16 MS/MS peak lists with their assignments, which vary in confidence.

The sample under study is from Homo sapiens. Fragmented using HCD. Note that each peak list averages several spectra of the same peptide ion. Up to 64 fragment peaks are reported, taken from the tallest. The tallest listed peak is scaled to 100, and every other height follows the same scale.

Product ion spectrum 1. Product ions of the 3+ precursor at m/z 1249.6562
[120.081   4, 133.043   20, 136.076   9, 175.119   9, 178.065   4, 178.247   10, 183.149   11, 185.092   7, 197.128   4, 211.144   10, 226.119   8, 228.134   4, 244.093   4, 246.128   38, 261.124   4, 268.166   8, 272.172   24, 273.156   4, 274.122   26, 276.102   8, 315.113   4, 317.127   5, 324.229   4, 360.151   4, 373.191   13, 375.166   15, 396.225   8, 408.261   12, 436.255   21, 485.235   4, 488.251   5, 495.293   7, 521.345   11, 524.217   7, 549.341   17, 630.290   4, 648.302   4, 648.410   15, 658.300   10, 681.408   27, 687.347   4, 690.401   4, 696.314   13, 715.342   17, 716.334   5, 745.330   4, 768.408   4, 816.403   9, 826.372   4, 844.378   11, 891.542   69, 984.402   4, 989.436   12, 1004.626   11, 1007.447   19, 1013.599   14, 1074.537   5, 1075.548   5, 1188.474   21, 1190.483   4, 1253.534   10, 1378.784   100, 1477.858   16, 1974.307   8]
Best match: SSGQPSATGAYPATGPYGAPAGPLIVPYNLPLPGGVVPR [strong, 90%]
Modified residues: none | Backbone bonds with an ion: 11 of 38 | Protein: Galectin-3 (LGALS3, P17931) | Location: 91-129 | Residues the ladder does not order: S1-Q4, P5-A10, P12-A19, P20-I25, P27-N29, P31-L32, P33-V37
Annotation: y1 (175.12), y2 (272.17), y7 (681.41), y9 (891.54), y10 (1004.63), y13 (1378.78), y14 (1477.86), y20++ (1013.60), b4 (360.15), b10 (844.38), b11 (1007.45), b10-H2O (826.37), b11-H2O (989.44), int. PL-CO (183.15), int. PS (185.09), int. VP (197.13), int. PL (211.14), int. QP (226.12), int. NL (228.13), int. YP (261.12), int. GPL (268.17), int. PLI (324.23), int. PYN (375.17), int. PAGPL (436.26), int. PSATGA (485.24), int. PYNL (488.25), int. PAGPLI (549.34), immonium Y (136.08)

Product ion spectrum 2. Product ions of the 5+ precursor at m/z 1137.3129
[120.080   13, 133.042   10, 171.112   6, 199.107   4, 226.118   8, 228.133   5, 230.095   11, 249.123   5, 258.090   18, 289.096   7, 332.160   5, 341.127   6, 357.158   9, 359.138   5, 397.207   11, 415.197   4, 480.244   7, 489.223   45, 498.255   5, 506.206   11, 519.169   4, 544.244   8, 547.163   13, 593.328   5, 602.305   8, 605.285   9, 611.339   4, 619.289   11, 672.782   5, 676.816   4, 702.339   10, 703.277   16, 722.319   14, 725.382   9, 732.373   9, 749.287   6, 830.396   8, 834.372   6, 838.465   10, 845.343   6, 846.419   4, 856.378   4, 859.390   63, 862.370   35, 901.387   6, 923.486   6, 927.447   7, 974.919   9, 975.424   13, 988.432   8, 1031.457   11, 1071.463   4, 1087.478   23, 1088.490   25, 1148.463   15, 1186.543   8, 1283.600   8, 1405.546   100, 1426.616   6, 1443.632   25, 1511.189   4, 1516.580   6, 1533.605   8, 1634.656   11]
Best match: C(cam)PPPC(cam)HIPQPC(cam)VPTC(cam)FLLNSC(cam)QPTPGLETLNLTTFTQPC(cam)C(cam)EPC(cam)LPRGC(cam) [strong, 90%]
Modified residues: carbamidomethylation on C1, carbamidomethylation on C5, carbamidomethylation on C11, carbamidomethylation on C15, carbamidomethylation on C21, carbamidomethylation on C39, carbamidomethylation on C40, carbamidomethylation on C43 and carbamidomethylation on C48 | Backbone bonds with an ion: 17 of 47 | Residues the ladder does not order: C1-P2, P3-H6, P8-Q9, P10-C11, P13-C15, L18-F35, P38-C39, P42-C43, P45-C48
Annotation: y4 (489.22), y5 (602.31), y7 (859.39), y8 (988.43), y9 (1148.46), y11 (1405.55), y11++ (703.28), y12 (1533.61), y13 (1634.66), b2 (258.09), b6 (749.29), b7 (862.37), b9 (1087.48), b9++ (544.24), b11++ (672.78), b12 (1443.63), b12++ (722.32), b15++ (901.39), b16++ (974.92), b17++ (1031.46), y12-NH3 (1516.58), b12-NH3 (1426.62), a1 (133.04), a2 (230.10), a7 (834.37), int. GL (171.11), int. PT (199.11), int. PQ (226.12), int. LN (228.13), int. TF (249.12), int. C(cam)Q (289.10), int. PTC(cam)-H2O (341.13), int. PC(cam)V (357.16), int. PTC(cam) (359.14), int. PGLE (397.21), int. PGLET (498.26), int. PTC(cam)F (506.21), int. PC(cam)C(cam)E (547.16), int. PPC(cam)HI (605.29), int. PGLETL (611.34), int. PTC(cam)FL (619.29), int. PPPC(cam)HI (702.34), int. PTC(cam)FLL (732.37), immonium F (120.08), b16++ M+1 (975.42), b9 M+1 (1088.49)

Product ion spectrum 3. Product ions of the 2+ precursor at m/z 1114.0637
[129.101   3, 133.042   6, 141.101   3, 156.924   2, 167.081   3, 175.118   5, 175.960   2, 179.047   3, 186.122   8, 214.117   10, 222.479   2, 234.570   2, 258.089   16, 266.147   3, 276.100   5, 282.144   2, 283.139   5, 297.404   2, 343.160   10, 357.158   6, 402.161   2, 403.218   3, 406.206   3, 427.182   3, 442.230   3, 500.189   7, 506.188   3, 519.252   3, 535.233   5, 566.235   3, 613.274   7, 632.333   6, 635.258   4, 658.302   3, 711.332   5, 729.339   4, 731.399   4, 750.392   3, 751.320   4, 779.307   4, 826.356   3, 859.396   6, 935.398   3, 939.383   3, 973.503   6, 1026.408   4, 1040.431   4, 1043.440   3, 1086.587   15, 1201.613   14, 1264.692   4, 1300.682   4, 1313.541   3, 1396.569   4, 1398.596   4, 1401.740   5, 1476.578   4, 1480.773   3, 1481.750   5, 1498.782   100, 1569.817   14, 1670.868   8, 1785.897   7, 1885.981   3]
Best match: NVEVDTAPTVDLNQVLNETR [very strong, 99%]
Modified residues: none | Backbone bonds with an ion: 15 of 19 | Protein: Keratin, type I cuticular Ha4 (KRT34, O76011) | Location: 210-229 | Residues the ladder does not order: N1-V2, N13-Q14, N17-T19
Annotation: y1 (175.12), y4 (519.25), y5 (632.33), y6 (731.40), y8 (973.50), y9 (1086.59), y10 (1201.61), y11 (1300.68), y12 (1401.74), y13 (1498.78), y14 (1569.82), y15 (1670.87), y16 (1785.90), b2 (214.12), b3 (343.16), b4 (442.23), b6 (658.30), b7 (729.34), y13-H2O (1480.77), y13-NH3 (1481.75), b7-H2O (711.33), a2 (186.12)

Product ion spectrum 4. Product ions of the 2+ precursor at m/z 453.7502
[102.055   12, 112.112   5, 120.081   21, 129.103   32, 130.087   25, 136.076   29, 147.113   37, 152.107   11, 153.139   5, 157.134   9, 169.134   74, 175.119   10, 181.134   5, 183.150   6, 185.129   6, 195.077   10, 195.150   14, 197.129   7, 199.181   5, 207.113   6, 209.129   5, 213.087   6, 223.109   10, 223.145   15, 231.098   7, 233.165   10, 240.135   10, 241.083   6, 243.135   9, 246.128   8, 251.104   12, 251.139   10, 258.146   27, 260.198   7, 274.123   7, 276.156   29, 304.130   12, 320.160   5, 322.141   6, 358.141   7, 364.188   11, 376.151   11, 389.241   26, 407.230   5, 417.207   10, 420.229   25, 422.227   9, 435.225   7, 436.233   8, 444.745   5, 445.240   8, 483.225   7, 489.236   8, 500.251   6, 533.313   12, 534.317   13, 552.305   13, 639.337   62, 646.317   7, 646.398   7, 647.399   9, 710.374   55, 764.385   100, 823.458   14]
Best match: VPASYLEK [very strong, 99%]
Modified residues: none | Backbone bonds with an ion: 6 of 7 | Protein: ABI gene family member 3 (ABI3, Q9P2A4) | Location: 305-312 | Residues the ladder does not order: V1-P2
Annotation: y1 (147.11), y2 (276.16), y3 (389.24), y4 (552.31), y5 (639.34), y6 (710.37), b2 (197.13), y1-H2O (129.10), y1-NH3 (130.09), y2-H2O (258.15), b5-H2O (500.25), a2 (169.13), prec-H2O++ (444.75), prec-NH3++ (445.24), int. SY-CO (223.11), int. LE (243.14), int. SY (251.10), int. ASY-H2O (304.13), int. ASY (322.14), int. SYL (364.19), int. ASYL (435.23), immonium E (102.06), immonium Y (136.08)

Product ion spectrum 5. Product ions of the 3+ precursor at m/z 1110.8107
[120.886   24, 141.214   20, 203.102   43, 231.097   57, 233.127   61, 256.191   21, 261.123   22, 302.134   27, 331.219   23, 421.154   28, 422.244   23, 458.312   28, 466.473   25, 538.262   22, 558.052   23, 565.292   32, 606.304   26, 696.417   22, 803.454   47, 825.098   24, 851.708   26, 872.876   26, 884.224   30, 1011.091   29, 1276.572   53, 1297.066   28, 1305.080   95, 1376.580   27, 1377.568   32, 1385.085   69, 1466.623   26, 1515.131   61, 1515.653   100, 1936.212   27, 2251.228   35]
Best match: TEAPYC(cam)GPSSYNQGQESGAGC(cam)GPGDVFPERR [strong, 90%]
Modified residues: carbamidomethylation on C6 and carbamidomethylation on C21 | Backbone bonds with an ion: 9 of 30 | Protein: Keratinocyte proline-rich protein (KPRP, Q5T749) | Location: 525-555 | Residues the ladder does not order: T1-E2, P8-C21, G22-D25, V26-E29
Annotation: y2 (331.22), y6 (803.45), y10++ (565.29), y24++ (1276.57), y25++ (1305.08), y26++ (1385.09), y27++ (1466.62), y28++ (1515.13), b2 (231.10), b3 (302.13), y26-NH3++ (1376.58), a2 (203.10), int. PY-CO (233.13), int. PY (261.12), int. PYC(cam) (421.15), y28++ M+1 (1515.65)

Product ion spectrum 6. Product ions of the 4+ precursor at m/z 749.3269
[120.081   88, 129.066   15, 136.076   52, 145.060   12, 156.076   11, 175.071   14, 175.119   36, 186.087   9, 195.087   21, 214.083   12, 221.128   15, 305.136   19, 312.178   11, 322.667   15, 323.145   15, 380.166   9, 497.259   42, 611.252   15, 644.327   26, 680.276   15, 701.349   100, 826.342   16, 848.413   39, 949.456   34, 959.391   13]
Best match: GQHGSGSSQSSGYGQHGSSSGQTFGFGQHR [strong, 90%]
Modified residues: none | Backbone bonds with an ion: 13 of 29 | Protein: Filaggrin-2 (FLG2, Q5D862) | Location: 923-952 | Residues the ladder does not order: G1-Q2, S5-S7, S8-Q9, S10-G21, G27-Q28
Annotation: y1 (175.12), y2 (312.18), y4 (497.26), y5 (644.33), y5++ (322.67), y6 (701.35), y7 (848.41), y8 (949.46), b2 (186.09), b3 (323.15), b4 (380.17), b7 (611.25), b9 (826.34), b21++ (959.39), b3-H2O (305.14), b8-H2O (680.28), int. GS (145.06), int. SS (175.07), int. HG (195.09), immonium F (120.08), immonium Y (136.08)

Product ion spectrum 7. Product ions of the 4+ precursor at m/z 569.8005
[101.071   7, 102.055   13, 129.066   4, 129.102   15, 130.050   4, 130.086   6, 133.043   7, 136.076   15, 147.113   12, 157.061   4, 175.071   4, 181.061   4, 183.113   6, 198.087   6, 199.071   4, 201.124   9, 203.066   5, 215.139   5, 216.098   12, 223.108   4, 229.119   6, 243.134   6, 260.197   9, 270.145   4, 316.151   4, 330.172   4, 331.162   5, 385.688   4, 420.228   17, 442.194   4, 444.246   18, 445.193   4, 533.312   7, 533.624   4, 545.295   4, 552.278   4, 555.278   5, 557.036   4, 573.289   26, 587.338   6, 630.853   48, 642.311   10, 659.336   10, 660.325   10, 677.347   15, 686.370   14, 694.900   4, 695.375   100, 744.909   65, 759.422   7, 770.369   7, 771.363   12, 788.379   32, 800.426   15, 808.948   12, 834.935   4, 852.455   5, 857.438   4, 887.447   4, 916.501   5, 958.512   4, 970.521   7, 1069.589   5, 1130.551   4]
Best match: KSDLESQVESLREELIC(cam)LK [very strong, 99%]
Modified residues: carbamidomethylation on C17 | Backbone bonds with an ion: 12 of 18 | Protein: Keratin, type I cuticular Ha4 (KRT34, O76011) | Location: 173-191 | Residues the ladder does not order: K1-D3, L11-L15
Annotation: y1 (147.11), y2 (260.20), y3 (420.23), y4 (533.31), y9++ (587.34), y10++ (630.85), y11++ (695.38), y12++ (744.91), y14++ (852.46), b3 (331.16), b4 (444.25), b5 (573.29), b6 (660.33), b7 (788.38), b8 (887.45), y1-H2O (129.10), y1-NH3 (130.09), y11-H2O++ (686.37), y13-NH3++ (800.43), b5-H2O (555.28), b6-H2O (642.31), b7-H2O (770.37), b7-H2O++ (385.69), a5 (545.30), int. SD-CO (175.07), int. SL-H2O (183.11), int. SQ-H2O (198.09), int. SL (201.12), int. SD (203.07), int. LE-CO (215.14), int. SQ (216.10), int. DL (229.12), int. LE (243.13), int. SDL (316.15), int. LES (330.17), int. SDLE (445.19), immonium Q (101.07), immonium E (102.06), immonium C(cam) (133.04)

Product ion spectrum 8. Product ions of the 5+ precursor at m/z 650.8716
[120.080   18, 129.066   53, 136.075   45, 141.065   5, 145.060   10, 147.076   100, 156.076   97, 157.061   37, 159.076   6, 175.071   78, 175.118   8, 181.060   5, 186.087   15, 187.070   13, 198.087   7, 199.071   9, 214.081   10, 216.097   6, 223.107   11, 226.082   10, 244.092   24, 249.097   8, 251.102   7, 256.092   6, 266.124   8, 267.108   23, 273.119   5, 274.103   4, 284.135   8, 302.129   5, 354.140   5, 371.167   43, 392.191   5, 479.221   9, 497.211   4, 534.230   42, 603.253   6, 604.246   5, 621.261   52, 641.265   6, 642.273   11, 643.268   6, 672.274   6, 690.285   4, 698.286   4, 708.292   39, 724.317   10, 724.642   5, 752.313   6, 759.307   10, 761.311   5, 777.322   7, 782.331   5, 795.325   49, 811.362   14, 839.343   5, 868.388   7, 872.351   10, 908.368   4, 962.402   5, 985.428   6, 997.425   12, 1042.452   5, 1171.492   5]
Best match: SSSSGQHGSGLGESSGFGHHESSSGQSSSYSQH [strong, 90%]
Modified residues: none | Backbone bonds with an ion: 11 of 32 | Protein: Hornerin (HRNR, Q86YZ3) | Residues the ladder does not order: S3-G10, S14-Q26, S29-Y30
Annotation: y1 (156.08), y2 (284.14), y3 (371.17), y3++ (186.09), y5 (621.26), y6 (708.29), y7 (795.33), b2 (175.07), b10 (872.35), b11 (985.43), b12 (1042.45), b13 (1171.49), y2-H2O (266.12), y2-NH3 (267.11), y3-NH3 (354.14), y5-H2O (603.25), y5-H2O++ (302.13), y6-H2O (690.29), y9-H2O (962.40), b2-H2O (157.06), b3-H2O (244.09), a2 (147.08), int. SG (145.06), int. GE-CO (159.08), int. GE (187.07), int. QS-H2O (198.09), int. QS (216.10), int. SY-CO (223.11), int. SY (251.10), int. GES-H2O (256.09), int. SGQ (273.12), int. GES (274.10), int. FGHH (479.22), immonium F (120.08), immonium Y (136.08)

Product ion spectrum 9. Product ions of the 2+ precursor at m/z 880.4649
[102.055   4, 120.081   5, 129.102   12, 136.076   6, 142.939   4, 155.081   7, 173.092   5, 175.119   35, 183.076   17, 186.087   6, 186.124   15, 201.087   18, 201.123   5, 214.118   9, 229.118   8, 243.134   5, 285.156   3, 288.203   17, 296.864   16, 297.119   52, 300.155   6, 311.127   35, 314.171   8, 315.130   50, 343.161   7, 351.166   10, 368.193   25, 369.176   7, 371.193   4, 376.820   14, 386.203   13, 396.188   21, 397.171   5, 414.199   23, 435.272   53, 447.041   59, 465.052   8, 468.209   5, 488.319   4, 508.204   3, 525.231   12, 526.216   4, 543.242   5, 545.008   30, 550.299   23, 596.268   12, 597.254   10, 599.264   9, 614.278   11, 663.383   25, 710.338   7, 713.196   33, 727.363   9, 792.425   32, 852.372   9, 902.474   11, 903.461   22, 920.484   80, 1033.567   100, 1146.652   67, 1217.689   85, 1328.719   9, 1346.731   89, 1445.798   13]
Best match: EANVEALIQEIDFLR [very strong, 99%]
Modified residues: none | Backbone bonds with an ion: 13 of 14 | Residues the ladder does not order: E1-A2
Annotation: y1 (175.12), y2 (288.20), y3 (435.27), y4 (550.30), y5 (663.38), y6 (792.43), y7 (920.48), y8 (1033.57), y9 (1146.65), y10 (1217.69), y11 (1346.73), y12 (1445.80), b2 (201.09), b3 (315.13), b4 (414.20), b5 (543.24), b6 (614.28), b7 (727.36), y7-H2O (902.47), y7-NH3 (903.46), y11-H2O (1328.72), b2-H2O (183.08), b3-H2O (297.12), b4-H2O (396.19), b4-NH3 (397.17), b5-H2O (525.23), b5-NH3 (526.22), b6-H2O (596.27), b6-NH3 (597.25), b7-NH3 (710.34), a1 (102.06), a2 (173.09), a4 (386.20), int. AN (186.09), int. NV-CO (186.12), int. VE-CO (201.12), int. NV (214.12), int. VE (229.12), int. EI (243.13), int. ANV (285.16), int. VEA (300.16), int. EAL (314.17), int. NVE (343.16), int. IQE (371.19), immonium F (120.08)

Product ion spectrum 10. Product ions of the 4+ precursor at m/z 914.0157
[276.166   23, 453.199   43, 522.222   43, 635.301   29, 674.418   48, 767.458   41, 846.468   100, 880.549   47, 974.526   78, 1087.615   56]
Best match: LGLQLLELPPEESLPLGPLLGDTAVIQGDTALITR [weak, 60%]
Annotation: y2 (276.17), y6 (674.42), y8 (846.47), y9 (974.53), y10 (1087.62), b7 (767.46), b8 (880.55), int. PPEE (453.20)

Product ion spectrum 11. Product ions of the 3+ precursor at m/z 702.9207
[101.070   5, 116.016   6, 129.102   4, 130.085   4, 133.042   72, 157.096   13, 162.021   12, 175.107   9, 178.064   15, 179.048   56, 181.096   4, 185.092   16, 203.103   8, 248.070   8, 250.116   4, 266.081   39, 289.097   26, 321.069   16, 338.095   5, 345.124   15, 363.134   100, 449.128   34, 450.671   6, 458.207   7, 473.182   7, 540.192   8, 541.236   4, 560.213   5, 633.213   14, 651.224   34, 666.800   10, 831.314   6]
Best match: TTC(cam)C(cam)QPTC(cam)VTSC(cam)C(cam)QPSC(cam) [strong, 90%]
Modified residues: carbamidomethylation on C3, carbamidomethylation on C4, carbamidomethylation on C8, carbamidomethylation on C12, carbamidomethylation on C13 and carbamidomethylation on C17 | Backbone bonds with an ion: 5 of 16 | Residues the ladder does not order: C4-Q5, P6-P15
Annotation: y1 (179.05), y2 (266.08), b2 (203.10), b3 (363.13), b5 (651.22), y2-H2O (248.07), y4-H2O (473.18), b2-H2O (185.09), b3-H2O (345.12), b5-H2O (633.21), b7-H2O (831.31), a2 (175.11), int. C(cam)Q (289.10), int. C(cam)C(cam) (321.07), int. C(cam)C(cam)Q (449.13), int. PTC(cam)V (458.21), immonium Q (101.07), immonium C(cam) (133.04)

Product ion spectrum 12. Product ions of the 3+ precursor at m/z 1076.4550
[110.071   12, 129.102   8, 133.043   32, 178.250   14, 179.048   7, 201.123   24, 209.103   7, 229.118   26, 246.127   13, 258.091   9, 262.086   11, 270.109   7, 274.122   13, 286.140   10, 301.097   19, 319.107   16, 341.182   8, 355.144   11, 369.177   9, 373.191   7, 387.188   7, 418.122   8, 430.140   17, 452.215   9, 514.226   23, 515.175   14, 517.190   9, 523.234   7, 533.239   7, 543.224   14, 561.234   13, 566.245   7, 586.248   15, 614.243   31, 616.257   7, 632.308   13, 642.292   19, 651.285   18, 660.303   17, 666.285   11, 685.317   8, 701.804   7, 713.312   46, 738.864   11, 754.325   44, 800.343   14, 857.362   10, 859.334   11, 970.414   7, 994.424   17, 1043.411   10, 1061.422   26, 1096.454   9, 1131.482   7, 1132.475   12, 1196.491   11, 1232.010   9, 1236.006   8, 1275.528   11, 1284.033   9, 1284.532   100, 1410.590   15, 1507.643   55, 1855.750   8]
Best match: VEGTC(cam)LPPC(cam)C(cam)VVSC(cam)TPPTC(cam)C(cam)QLHHAEAS [strong, 90%]
Modified residues: carbamidomethylation on C5, carbamidomethylation on C9, carbamidomethylation on C10, carbamidomethylation on C14, carbamidomethylation on C19 and carbamidomethylation on C20 | Backbone bonds with an ion: 10 of 27 | Protein: Keratin-associated protein 1-3 (KRTAP1-3, Q8IUG1) | Location: 115-142 | Residues the ladder does not order: V1-E2, C5-L6, P8-V12, S13-T15, P17-L22, H24-S28
Annotation: y5 (514.23), y6 (651.29), y12 (1410.59), y13 (1507.64), y13++ (754.33), y16 (1855.75), y21++ (1236.01), y22++ (1284.53), b2 (229.12), b3 (286.14), b4 (387.19), b6 (660.30), y22-H2O++ (1275.53), b4-H2O (369.18), b6-H2O (642.29), a2 (201.12), a6 (632.31), int. HA (209.10), int. C(cam)L-CO (246.13), int. PC(cam) (258.09), int. TC(cam) (262.09), int. C(cam)L (274.12), int. GTC(cam)-H2O (301.10), int. GTC(cam) (319.11), int. PPC(cam) (355.14), int. PC(cam)C(cam) (418.12), int. PPC(cam)C(cam) (515.18), int. PC(cam)C(cam)V (517.19), int. PPC(cam)C(cam)V (614.24), int. PC(cam)C(cam)VV (616.26), int. PPC(cam)C(cam)VV (713.31), immonium H (110.07), immonium C(cam) (133.04)

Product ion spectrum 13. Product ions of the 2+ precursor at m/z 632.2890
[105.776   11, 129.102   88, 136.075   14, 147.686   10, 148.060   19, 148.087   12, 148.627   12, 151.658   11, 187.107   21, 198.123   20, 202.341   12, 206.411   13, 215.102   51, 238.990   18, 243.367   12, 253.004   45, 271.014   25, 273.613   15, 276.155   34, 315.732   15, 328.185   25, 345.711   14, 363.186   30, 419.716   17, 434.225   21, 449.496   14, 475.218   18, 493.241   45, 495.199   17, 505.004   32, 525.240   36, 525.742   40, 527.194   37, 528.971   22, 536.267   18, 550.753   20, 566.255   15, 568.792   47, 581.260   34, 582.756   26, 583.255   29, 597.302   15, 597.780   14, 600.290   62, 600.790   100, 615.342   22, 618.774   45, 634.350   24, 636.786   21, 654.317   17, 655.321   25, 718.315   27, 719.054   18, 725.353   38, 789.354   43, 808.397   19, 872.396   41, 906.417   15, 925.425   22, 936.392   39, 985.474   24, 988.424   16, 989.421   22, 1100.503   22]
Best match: VDLM(ox)AHM(ox)ASKE [very strong, 99%]
Modified residues: oxidation on M4 and oxidation on M7 | Backbone bonds with an ion: 10 of 10 | Protein: Glyceraldehyde-3-phosphate dehydrogenase (GAPDH, P04406) | Location: 325-335 | Residues the ladder does not order: none
Annotation: y1 (148.06), y2 (276.16), y3 (363.19), y4 (434.23), y5 (581.26), y6 (718.32), y7 (789.35), y8 (936.39), y9++ (525.24), y10++ (582.76), b2 (215.10), b3 (328.19), b4 (475.22), b9 (988.42), y6-CH4SO (654.32), y7-CH4SO (725.35), y8-CH4SO (872.40), y9-CH4SO (985.47), y9-CH4SO++ (493.24), y10-CH4SO (1100.50), y10-CH4SO++ (550.75), a2 (187.11), prec-CH4SO++ (600.29), y9++ M+1 (525.74), y10++ M+1 (583.26)

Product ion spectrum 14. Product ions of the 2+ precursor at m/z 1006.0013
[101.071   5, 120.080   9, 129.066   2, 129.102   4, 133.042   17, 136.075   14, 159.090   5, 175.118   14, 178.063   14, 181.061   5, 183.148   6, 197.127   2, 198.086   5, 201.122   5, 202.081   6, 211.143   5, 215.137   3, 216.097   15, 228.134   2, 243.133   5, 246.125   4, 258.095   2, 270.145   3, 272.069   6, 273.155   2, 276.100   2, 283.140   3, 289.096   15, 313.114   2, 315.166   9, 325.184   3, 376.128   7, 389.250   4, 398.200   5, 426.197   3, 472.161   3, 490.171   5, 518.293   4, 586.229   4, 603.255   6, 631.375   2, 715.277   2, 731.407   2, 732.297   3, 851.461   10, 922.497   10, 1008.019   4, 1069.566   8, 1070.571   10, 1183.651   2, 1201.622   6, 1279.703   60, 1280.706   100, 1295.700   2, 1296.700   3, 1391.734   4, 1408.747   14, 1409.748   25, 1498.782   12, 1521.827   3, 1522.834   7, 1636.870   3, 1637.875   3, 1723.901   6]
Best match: C(cam)QSNLEPLFAGYIETLR [very strong, 99%]
Modified residues: carbamidomethylation on C1 | Backbone bonds with an ion: 12 of 16 | Protein: Keratin, type II cuticular Hb3 (KRT83, P78385) | Location: 152-168 | Residues the ladder does not order: C1-Q2, P7-L8, G11-Y12, T15-L16
Annotation: y1 (175.12), y3 (389.25), y4 (518.29), y5 (631.38), y7 (851.46), y8 (922.50), y9 (1069.57), y11 (1279.70), y12 (1408.75), y13 (1521.83), b2 (289.10), b3 (376.13), b4 (490.17), b5 (603.26), b6 (732.30), b2-NH3 (272.07), b4-H2O (472.16), b5-NH3 (586.23), b6-NH3 (715.28), a1 (133.04), int. AG (129.07), int. PL-CO (183.15), int. TL-H2O (197.13), int. QS-H2O (198.09), int. SN (202.08), int. PL (211.14), int. TL (215.14), int. QS (216.10), int. NL (228.13), int. LE (243.13), int. SNL (315.17), immonium Q (101.07), immonium F (120.08), immonium Y (136.08), y9 M+1 (1070.57)

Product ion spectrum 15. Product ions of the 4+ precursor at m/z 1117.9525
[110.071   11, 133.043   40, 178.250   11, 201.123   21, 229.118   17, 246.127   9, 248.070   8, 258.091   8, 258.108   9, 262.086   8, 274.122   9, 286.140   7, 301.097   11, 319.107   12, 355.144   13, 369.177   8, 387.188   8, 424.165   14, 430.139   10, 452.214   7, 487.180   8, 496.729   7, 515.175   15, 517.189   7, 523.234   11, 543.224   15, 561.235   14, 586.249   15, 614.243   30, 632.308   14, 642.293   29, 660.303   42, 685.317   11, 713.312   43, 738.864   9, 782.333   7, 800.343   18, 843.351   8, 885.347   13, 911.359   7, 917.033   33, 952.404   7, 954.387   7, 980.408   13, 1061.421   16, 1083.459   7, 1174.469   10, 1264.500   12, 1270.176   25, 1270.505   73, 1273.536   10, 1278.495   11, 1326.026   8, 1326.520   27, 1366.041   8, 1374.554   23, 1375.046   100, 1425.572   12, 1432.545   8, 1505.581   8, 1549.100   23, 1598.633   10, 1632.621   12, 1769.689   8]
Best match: VEGTC(cam)LPPC(cam)C(cam)VVSC(cam)TPPSC(cam)C(cam)QLHHAEASC(cam)C(cam)RPSYC(cam)GQS [strong, 90%]
Modified residues: carbamidomethylation on C5, carbamidomethylation on C9, carbamidomethylation on C10, carbamidomethylation on C14, carbamidomethylation on C19, carbamidomethylation on C20, carbamidomethylation on C29, carbamidomethylation on C30 and carbamidomethylation on C35 | Backbone bonds with an ion: 14 of 37 | Protein: Keratin-associated protein 1-1 (KRTAP1-1, Q07627) | Location: 125-162 | Residues the ladder does not order: V1-E2, C5-L6, P7-C10, P17-H23, A25-E26, A27-S38
Annotation: y12 (1432.55), y14 (1632.62), y15 (1769.69), y15++ (885.35), y22++ (1326.52), y23++ (1375.05), y23+++ (917.03), y24++ (1425.57), y25++ (1505.58), y26++ (1549.10), y27++ (1598.63), y32+++ (1270.51), b2 (229.12), b3 (286.14), b4 (387.19), b6 (660.30), b10 (1174.47), b11 (1273.54), y23-H2O++ (1366.04), b4-H2O (369.18), b6-H2O (642.29), a2 (201.12), a6 (632.31), int. C(cam)L-CO (246.13), int. SC(cam) (248.07), int. PC(cam) (258.09), int. TC(cam) (262.09), int. C(cam)L (274.12), int. GTC(cam)-H2O (301.10), int. GTC(cam) (319.11), int. PPC(cam) (355.14), int. PPC(cam)C(cam) (515.18), int. PC(cam)C(cam)V (517.19), int. PPC(cam)C(cam)V (614.24), int. PPC(cam)C(cam)VV (713.31), immonium H (110.07), immonium C(cam) (133.04)

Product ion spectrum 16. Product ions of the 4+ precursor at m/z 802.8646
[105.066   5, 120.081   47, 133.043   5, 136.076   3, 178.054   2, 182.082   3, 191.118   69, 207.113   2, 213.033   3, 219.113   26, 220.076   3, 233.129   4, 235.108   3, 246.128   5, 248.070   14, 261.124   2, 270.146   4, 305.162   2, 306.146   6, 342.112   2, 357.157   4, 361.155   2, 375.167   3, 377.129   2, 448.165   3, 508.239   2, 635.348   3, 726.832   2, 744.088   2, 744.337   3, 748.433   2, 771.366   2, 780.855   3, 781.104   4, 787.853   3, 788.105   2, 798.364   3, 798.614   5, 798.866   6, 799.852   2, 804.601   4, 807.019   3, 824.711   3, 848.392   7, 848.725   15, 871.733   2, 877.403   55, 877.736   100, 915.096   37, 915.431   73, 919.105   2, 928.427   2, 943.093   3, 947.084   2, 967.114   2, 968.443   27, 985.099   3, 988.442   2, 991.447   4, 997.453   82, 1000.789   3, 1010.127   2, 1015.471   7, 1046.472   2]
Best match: AFSC(cam)ISAC(cam)GPRPGRC(cam)C(cam)ITAAPYRGISC(cam)Y [strong, 90%]
Modified residues: carbamidomethylation on C4, carbamidomethylation on C8, carbamidomethylation on C15, carbamidomethylation on C16 and carbamidomethylation on C27 | Backbone bonds with an ion: 11 of 27 | Residues the ladder does not order: G9-A20, P21-S26
Annotation: y1 (182.08), y2 (342.11), y8 (1015.47), y8++ (508.24), y20+++ (771.37), y21+++ (824.71), y22+++ (848.39), y23+++ (877.40), y24+++ (915.10), y25+++ (968.44), y26+++ (997.45), y27+++ (1046.47), b2 (219.11), b3 (306.15), b4-H2O (448.17), a2 (191.12), prec-H2O++++ (798.36), prec-NH3++++ (798.61), int. FS-CO (207.11), int. SC(cam)-CO (220.08), int. PY-CO (233.13), int. FS (235.11), int. SC(cam) (248.07), int. PY (261.12), int. C(cam)IT-H2O (357.16), int. SC(cam)I (361.16), int. C(cam)IT (375.17), int. PGRC(cam)C(cam)I (744.34), immonium F (120.08), immonium C(cam) (133.04), immonium Y (136.08), prec-NH3++++ M+1 (798.87), y22+++ M+1 (848.73), y23+++ M+1 (877.74), y24+++ M+1 (915.43)